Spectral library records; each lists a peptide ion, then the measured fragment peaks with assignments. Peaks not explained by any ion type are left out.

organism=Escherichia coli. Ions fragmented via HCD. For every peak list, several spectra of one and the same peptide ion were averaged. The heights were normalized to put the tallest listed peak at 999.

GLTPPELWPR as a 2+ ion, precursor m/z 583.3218
<peaks>
143.118; 460 a2
153.102; 97 b2-H2O
158.092; 50 y1-NH3
159.092; 101 W immonium
171.113; 492 b2
175.119; 298 y1
181.097; 112 internal TP-H2O
187.144; 52 internal LT-CO
195.113; 42 internal PP
197.129; 128 internal LT-H2O
199.108; 133 internal TP
215.139; 114 internal LT
227.102; 131 internal PE
243.134; 38 internal EL
244.166; 207 a3
254.150; 71 b3-H2O
255.145; 105 y2-NH3
399.219; 392 y6++
447.745; 999 y7++
458.251; 99 y3
489.267; 99 y8-H2O++
571.336; 222 y4
700.378; 165 y5
797.430; 819 y6
</peaks>
Probability correct: 0.99